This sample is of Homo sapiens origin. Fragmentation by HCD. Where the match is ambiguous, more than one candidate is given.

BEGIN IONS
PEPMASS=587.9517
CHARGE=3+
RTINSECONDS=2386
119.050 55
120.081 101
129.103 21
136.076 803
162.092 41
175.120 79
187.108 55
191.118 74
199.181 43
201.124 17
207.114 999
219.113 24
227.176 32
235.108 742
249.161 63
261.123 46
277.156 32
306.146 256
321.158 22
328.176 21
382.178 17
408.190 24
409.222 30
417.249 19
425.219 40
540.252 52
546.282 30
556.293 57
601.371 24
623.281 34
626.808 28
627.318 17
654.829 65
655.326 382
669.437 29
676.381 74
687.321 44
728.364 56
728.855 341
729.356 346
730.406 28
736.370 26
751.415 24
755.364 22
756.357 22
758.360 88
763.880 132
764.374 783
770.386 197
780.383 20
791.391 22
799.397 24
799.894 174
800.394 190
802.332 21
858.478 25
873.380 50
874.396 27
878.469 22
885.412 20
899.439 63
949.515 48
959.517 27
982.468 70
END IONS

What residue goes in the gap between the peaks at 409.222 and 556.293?
The observed gap, 147.071, agrees with the residue mass of phenylalanine (F), 147.068.

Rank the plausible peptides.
{"YAAFGNRPN[Deamidated]DVFAYR": "99%"}

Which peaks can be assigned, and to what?
m/z 120.081: Imm-F
m/z 136.076: Imm-Y
m/z 175.120: y1
m/z 191.118: internal AF-CO
m/z 207.114: a2
m/z 219.113: internal AF
m/z 235.108: b2
m/z 306.146: b3
m/z 321.158: y2-NH3
m/z 328.176: internal GNR
m/z 382.178: b7-NH3++
m/z 409.222: y3
m/z 556.293: y4
m/z 626.808: y10++
m/z 655.326: y11++
m/z 728.855: y12++
m/z 729.356: y12++ isotope
m/z 755.364: y13-H2O++
m/z 764.374: y13++
m/z 770.386: y6
m/z 780.383: b7
m/z 799.894: y14++
m/z 800.394: y14++ isotope
m/z 885.412: y7
m/z 982.468: y8